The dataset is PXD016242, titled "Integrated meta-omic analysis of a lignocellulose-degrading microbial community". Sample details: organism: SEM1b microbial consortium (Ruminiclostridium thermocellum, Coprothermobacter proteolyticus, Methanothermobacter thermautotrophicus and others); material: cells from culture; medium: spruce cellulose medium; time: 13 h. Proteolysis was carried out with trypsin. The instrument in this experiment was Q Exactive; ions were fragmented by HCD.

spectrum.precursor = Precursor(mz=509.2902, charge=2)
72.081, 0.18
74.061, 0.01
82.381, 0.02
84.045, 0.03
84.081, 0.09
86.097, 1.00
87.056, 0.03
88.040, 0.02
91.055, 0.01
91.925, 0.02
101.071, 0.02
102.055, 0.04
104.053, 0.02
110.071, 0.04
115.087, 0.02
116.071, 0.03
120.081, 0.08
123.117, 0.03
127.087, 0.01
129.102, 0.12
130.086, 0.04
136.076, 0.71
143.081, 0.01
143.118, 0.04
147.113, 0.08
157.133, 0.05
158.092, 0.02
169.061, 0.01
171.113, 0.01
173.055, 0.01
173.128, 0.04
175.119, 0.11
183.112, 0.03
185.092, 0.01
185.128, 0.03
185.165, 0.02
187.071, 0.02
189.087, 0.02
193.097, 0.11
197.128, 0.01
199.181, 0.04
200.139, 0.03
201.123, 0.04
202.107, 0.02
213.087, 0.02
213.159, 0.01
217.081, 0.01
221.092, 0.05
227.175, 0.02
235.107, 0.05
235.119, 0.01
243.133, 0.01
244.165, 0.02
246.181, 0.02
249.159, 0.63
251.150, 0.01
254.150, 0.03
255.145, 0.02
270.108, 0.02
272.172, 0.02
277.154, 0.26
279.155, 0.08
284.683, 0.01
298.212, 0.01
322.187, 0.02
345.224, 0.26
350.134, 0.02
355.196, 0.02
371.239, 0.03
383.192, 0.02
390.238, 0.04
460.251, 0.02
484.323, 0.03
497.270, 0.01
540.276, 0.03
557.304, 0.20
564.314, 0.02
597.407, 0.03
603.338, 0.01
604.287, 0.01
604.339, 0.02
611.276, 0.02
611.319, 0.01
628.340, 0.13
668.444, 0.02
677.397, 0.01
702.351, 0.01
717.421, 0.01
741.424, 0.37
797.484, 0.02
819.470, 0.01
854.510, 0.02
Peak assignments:
ion	m/z
y1	147.11
y6	741.42
b2	277.15
b3	390.24
b5	628.34
y1-H2O	129.10
y1-NH3	130.09
y4-H2O 2+	255.15
y5-NH3	611.32
a2	249.16
immonium T	74.06
immonium K-NH3	84.08
immonium L/I	86.10
immonium D	88.04
immonium H	110.07
immonium Y	136.08
Best candidate: LYLTHKDK
Match probability: 70%
Other contenders: another sequence or form (prob. 30%)